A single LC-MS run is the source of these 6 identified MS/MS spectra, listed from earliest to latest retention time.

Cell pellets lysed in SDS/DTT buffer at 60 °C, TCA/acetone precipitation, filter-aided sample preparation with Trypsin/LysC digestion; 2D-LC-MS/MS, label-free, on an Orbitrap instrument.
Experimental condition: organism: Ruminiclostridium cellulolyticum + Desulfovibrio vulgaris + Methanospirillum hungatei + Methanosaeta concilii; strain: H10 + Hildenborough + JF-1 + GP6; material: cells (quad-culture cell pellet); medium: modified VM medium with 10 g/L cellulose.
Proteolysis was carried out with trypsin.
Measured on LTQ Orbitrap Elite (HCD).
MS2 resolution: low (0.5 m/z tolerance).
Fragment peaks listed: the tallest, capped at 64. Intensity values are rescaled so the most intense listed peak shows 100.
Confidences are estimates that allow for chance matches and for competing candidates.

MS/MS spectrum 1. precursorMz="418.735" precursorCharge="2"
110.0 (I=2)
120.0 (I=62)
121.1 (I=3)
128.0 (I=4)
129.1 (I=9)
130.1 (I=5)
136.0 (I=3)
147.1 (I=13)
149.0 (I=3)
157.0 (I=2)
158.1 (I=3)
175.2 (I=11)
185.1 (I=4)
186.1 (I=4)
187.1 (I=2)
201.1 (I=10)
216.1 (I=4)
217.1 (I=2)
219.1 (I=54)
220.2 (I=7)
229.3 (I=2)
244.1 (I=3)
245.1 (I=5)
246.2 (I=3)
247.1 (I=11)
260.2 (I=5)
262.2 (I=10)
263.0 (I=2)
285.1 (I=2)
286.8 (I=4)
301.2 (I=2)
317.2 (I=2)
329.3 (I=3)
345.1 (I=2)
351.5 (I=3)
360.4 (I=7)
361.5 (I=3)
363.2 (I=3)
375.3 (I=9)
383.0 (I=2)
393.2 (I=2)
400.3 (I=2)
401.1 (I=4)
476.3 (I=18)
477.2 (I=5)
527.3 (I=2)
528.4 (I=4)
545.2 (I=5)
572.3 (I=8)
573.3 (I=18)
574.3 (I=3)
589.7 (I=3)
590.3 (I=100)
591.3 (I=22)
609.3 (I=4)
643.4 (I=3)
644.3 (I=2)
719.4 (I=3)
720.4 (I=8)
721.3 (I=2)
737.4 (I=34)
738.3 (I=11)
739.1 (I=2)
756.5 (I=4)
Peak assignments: [(175.2, "y(1) +R"), (262.2, "y(2) +S"), (375.3, "y(3) +L"), (476.3, "y(4) +T"), (590.3, "y(5) +N"), (737.4, "y(6) +F"), (247.1, "b(2) +VF"), (158.1, "y(1)-NH3"), (244.1, "y(2)-H2O"), (245.1, "y(2)-NH3"), (572.3, "y(5)-H2O"), (573.3, "y(5)-NH3"), (719.4, "y(6)-H2O"), (720.4, "y(6)-NH3"), (219.1, "a(2)"), (120.0, "imm(F)"), (477.2, "y(4) 13C"), (574.3, "y(5)-NH3 13C"), (591.3, "y(5) 13C"), (721.3, "y(6)-NH3 13C"), (738.3, "y(6) 13C")]
Peptide: VFNTLSR
Estimated confidence: confident, 99%
Protein match: Cysteine--tRNA ligase (cysS, B8I157); Location: 3-9

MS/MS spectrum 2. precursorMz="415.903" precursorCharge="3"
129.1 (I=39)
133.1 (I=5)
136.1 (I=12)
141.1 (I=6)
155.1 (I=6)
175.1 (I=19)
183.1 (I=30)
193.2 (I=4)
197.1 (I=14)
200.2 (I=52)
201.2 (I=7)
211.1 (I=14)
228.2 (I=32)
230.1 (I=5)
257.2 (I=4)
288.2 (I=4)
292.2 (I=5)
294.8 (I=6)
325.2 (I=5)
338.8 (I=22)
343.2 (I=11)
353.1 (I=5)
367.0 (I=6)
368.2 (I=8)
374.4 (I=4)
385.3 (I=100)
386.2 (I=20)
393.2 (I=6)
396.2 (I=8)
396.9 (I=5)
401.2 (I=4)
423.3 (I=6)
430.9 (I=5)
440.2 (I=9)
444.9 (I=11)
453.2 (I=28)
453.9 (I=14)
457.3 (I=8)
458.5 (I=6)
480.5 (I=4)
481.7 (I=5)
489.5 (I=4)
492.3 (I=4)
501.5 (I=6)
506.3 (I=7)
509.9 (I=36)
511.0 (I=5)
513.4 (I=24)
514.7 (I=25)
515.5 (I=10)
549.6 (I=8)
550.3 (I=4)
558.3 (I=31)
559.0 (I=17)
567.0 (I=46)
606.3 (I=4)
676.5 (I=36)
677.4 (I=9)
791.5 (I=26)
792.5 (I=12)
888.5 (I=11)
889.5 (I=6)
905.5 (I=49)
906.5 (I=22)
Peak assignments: [(175.1, "y(1) +R"), (288.2, "y(2) +L"), (385.3, "y(3) +P"), (193.2, "y(3)++"), (513.4, "y(4) +K"), (257.2, "y(4)++"), (676.5, "y(5) +Y"), (338.8, "y(5)++"), (791.5, "y(6) +D"), (396.2, "y(6)++"), (905.5, "y(7) +N"), (453.2, "y(7)++"), (509.9, "y(8)++ +L"), (567.0, "y(9)++ +N"), (228.2, "b(2) +IN"), (368.2, "y(3)-NH3"), (888.5, "y(7)-NH3"), (211.1, "b(2)-NH3"), (200.2, "a(2)"), (136.1, "imm(Y)"), (386.2, "y(3) 13C"), (677.4, "y(5) 13C"), (792.5, "y(6) 13C"), (889.5, "y(7)-NH3 13C"), (906.5, "y(7) 13C")]
Peptide: INLNDYKPLR
Estimated confidence: confident, 99%
Protein match: Transcriptional regulator, GntR family (Ccel_0023, B8I3T4); Location: 8-17

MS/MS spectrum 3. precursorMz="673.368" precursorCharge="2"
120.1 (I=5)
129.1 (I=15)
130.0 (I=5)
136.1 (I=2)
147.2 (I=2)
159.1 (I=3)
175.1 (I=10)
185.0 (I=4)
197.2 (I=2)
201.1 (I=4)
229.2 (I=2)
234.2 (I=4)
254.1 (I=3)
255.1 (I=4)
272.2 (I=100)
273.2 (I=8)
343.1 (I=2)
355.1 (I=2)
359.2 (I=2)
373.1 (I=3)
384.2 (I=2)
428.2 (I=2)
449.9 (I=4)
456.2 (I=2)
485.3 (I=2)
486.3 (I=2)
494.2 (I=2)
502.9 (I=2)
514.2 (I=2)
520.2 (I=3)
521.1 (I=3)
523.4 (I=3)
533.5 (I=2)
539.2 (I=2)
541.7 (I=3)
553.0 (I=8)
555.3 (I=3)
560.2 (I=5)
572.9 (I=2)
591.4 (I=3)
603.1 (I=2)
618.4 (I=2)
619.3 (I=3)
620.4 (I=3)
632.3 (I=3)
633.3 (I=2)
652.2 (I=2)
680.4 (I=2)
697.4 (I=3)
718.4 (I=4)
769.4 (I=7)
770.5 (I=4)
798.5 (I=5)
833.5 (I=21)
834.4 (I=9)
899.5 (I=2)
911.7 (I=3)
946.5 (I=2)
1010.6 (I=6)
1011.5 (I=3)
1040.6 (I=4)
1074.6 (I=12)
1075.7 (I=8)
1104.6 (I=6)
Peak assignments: [(175.1, "y(1) +R"), (272.2, "y(2) +P"), (486.3, "y(4) +VD"), (1104.6, "y(10)"), (1074.6, "b(10)"), (254.1, "y(2)-H2O"), (255.1, "y(2)-NH3"), (120.1, "imm(F)"), (1075.7, "b(10) 13C")]
Peptide: KLPGAM(+15.99)FVVDPR
Estimated confidence: probable, 90%
Protein match: Small ribosomal subunit protein uS2 (rpsB, B8I6D2); Location: 156-167

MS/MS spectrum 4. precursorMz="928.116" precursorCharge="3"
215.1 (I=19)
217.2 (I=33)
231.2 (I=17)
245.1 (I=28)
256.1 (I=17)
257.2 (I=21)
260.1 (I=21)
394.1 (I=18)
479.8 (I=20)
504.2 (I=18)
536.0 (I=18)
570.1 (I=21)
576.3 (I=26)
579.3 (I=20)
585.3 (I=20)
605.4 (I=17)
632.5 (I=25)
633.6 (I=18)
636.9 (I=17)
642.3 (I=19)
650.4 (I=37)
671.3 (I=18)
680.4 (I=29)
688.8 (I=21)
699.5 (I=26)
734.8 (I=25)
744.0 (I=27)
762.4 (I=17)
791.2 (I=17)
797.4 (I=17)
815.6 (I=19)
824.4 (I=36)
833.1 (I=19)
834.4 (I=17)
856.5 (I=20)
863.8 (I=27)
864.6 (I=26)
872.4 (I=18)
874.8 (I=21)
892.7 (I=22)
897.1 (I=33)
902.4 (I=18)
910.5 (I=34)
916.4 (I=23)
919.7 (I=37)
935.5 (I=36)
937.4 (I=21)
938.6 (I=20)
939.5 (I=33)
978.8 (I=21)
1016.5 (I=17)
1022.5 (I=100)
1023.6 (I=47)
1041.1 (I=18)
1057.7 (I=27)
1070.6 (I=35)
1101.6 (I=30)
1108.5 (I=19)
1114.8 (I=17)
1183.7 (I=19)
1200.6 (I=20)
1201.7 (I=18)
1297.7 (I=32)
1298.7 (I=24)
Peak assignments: [(650.4, "y(6)"), (864.6, "y(8) +VD"), (935.5, "y(9) +A"), (1022.5, "y(10) +S"), (245.1, "b(2) +ML"), (504.2, "b(4) +MQ"), (632.5, "b(5) +K"), (939.5, "b(8) +PPI"), (1070.6, "b(9) +M"), (536.0, "b(9)++"), (1183.7, "b(10) +I"), (824.4, "b(14)++"), (815.6, "b(14)-H2O++"), (1101.6, "b(20)-H2O++"), (217.2, "a(2)"), (1023.6, "y(10) 13C")]
Peptide: MLMQKPPIMIFDDSLSAVDSETDAK
Estimated confidence: confident, 99%
Protein match: ABC transporter related (Ccel_1769, B8I2X7); Location: 510-534

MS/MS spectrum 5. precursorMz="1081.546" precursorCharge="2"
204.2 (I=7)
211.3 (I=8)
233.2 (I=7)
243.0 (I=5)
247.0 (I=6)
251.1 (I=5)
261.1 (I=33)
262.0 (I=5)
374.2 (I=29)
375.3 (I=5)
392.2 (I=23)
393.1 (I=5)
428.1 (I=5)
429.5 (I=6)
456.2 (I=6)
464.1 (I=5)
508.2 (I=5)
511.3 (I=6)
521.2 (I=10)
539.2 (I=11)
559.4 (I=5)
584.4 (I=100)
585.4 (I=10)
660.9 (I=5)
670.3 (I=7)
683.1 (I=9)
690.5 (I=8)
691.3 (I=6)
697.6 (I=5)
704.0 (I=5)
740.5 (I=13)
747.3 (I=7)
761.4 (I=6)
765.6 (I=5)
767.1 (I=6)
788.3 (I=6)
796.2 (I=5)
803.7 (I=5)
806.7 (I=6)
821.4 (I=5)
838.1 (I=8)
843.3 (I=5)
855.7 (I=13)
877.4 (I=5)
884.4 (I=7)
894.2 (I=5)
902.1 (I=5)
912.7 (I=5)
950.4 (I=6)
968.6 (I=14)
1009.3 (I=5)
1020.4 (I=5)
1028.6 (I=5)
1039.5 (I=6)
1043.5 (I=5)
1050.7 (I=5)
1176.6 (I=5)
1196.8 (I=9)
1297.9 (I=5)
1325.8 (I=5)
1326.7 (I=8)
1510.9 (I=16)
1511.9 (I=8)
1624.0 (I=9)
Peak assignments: [(204.2, "y(2) +GK"), (584.4, "y(6)"), (740.5, "y(8) +GV"), (855.7, "y(9) +D"), (968.6, "y(10) +L"), (1196.8, "y(12) +DI"), (1325.8, "y(13) +E"), (1510.9, "y(15) +GQ"), (1624.0, "y(16) +L"), (392.2, "b(3) +EMM"), (539.2, "b(4) +F"), (521.2, "b(4)-H2O"), (1176.6, "b(10)-H2O"), (233.2, "a(2)"), (511.3, "a(4)"), (261.1, "b(2) or y(3)"), (374.2, "b(3)-H2O or y(4)"), (393.1, "b(3) 13C"), (585.4, "y(6) 13C"), (1511.9, "y(15) 13C")]
Peptide: EMMFLGQEDILDGVPLLGGK
Estimated confidence: confident, 99%
Protein match: Uncharacterized protein (Ccel_1758, B8I2W6); Location: 191-210

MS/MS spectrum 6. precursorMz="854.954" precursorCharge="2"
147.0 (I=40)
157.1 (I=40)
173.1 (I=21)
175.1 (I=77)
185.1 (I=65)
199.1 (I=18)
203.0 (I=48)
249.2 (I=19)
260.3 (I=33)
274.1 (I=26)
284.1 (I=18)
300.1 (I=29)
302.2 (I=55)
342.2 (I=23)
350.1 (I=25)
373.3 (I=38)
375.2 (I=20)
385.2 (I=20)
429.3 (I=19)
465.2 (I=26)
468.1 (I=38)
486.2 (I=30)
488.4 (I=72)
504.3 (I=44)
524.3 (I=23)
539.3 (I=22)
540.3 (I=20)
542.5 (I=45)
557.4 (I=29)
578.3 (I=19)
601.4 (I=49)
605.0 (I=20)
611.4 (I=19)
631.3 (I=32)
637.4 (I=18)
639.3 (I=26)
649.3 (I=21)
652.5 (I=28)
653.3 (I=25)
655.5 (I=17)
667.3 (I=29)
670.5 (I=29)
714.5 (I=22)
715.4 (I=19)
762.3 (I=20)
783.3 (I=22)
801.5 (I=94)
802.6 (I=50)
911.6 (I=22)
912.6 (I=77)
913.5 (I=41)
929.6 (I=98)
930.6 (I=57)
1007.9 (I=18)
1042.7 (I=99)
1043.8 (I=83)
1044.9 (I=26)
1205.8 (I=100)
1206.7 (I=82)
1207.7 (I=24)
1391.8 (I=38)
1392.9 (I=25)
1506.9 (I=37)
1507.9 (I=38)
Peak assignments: [(147.0, "y(1) +K"), (260.3, "y(2) +I"), (373.3, "y(3) +L"), (488.4, "y(4) +D"), (601.4, "y(5) +I"), (714.5, "y(6) +I"), (801.5, "y(7) +S"), (929.6, "y(8) +Q"), (1042.7, "y(9) +L"), (1205.8, "y(10) +Y"), (1391.8, "y(12) +GE"), (1506.9, "y(13) +D"), (203.0, "b(2) +TT"), (375.2, "b(4) +DG"), (504.3, "b(5) +E"), (667.3, "b(6) +Y"), (911.6, "y(8)-H2O"), (185.1, "b(2)-H2O"), (300.1, "b(3)-H2O"), (486.2, "b(5)-H2O"), (649.3, "b(6)-H2O"), (762.3, "b(7)-H2O"), (175.1, "a(2)"), (639.3, "a(6)"), (802.6, "y(7) 13C"), (930.6, "y(8) 13C"), (1043.8, "y(9) 13C"), (1206.7, "y(10) 13C"), (1392.9, "y(12) 13C"), (1507.9, "y(13) 13C")]
Peptide: TTDGEYLQSIIDLIK
Estimated confidence: confident, 99%
Protein match: Carboxyl-terminal protease (Ccel_0290, B8I597); Location: 32-46